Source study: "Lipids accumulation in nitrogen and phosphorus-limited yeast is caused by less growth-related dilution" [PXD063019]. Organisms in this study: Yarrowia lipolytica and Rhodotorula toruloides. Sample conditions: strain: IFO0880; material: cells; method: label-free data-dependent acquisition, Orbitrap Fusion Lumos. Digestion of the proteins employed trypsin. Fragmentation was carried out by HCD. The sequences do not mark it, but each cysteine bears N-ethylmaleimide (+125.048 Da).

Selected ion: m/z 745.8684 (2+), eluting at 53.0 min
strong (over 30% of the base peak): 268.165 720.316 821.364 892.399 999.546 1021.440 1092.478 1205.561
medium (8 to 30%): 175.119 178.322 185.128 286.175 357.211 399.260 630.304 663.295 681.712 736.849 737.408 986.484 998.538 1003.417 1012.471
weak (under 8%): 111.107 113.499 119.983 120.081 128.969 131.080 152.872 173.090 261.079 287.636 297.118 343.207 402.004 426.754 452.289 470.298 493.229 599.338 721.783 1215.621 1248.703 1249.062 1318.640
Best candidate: ATLLAEATGTEEER
Match probability: 99%
Not ruled out: none in contention
PTMs: none
Formula: C61H103N17O26
Theoretical neutral mass: 1489.7260 Da
Precursor mass error: -2.5 ppm
Share of listed intensity explained: 65%
Cleavages seen: 9 of 13
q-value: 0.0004
Neutral mass: 1489.722 Da
Residues the ladder does not order: A1-T2, T10-E13
Matched peaks: b_2 at 173.090 | y_1 at 175.119 | internal-LA at 185.128 | b_3-H2O at 268.165 | b_3 at 286.175 | b_4 at 399.260 | b_5-H2O at 452.289 | b_5 at 470.298 | b_6 at 599.338 | y_5 at 663.295 | y_6 at 720.316 | y_7 at 821.364 | y_8 at 892.399 | y_9 at 1021.440 | y_10 at 1092.478 | y_11 at 1205.561 | y_12 at 1318.640